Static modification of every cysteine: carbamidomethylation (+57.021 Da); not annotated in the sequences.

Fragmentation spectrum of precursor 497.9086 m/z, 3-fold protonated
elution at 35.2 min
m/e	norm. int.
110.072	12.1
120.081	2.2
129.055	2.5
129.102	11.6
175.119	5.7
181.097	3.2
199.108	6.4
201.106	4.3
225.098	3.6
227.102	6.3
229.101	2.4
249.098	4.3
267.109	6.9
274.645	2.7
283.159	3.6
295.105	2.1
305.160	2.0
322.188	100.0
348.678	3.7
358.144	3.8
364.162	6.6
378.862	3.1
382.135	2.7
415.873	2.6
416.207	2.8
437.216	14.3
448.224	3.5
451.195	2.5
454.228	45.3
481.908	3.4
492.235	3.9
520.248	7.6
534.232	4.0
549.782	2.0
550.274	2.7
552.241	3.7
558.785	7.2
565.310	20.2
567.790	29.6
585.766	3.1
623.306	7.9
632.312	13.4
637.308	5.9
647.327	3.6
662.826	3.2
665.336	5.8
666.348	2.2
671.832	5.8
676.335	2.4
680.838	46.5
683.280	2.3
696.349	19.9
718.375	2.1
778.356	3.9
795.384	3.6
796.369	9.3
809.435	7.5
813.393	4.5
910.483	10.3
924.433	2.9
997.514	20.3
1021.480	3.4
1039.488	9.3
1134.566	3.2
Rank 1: MPEHSTLMKDFR
Confidence in the match: 99%
Theoretical neutral mass: 1490.7010 Da; Bonds covered: 11 of 11; Protein match: Cyclin-dependent kinase 8 (CDK8, P49336); Order taken from the database: none
Peak identities: y2 at 322.188 | y11^2 at 680.838 | y11^3 at 454.228 | y9^2 at 567.790 | y8 at 997.514 | y4 at 565.310 | y5 at 696.349 | y3 at 437.216 | y10^2 at 632.312 | H immonium at 110.072 | y7 at 910.483 | b7 at 796.369 | y10-H2O^2 at 623.306 | y6 at 809.435 | y9-H2O^2 at 558.785 | int(EH) at 267.109 | int(PEH) at 364.162 | int(PE-CO) at 199.108 | int(PE) at 227.102 | y11-H2O^2 at 671.832 | y1 at 175.119 | int(EH-H2O) at 249.098 | a2 at 201.106 | parent-NH3^3 at 492.235 | b7-H2O at 778.356 | b3 at 358.144 | y5^2 at 348.678 | int(PEHST) at 552.241 | y4^2 at 283.159 | int(HS) at 225.098 | y9 at 1134.566 | y9^3 at 378.862 | b10^2 at 585.766 | y4-NH3^2 at 274.645 | int(PEHS) at 451.195 | b2 at 229.101 | b6 at 683.280 | F immonium at 120.081 | y2-NH3 at 305.160

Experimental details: The analysed material came from Homo sapiens. The proteins had been digested by trypsin. Fragmentation by HCD.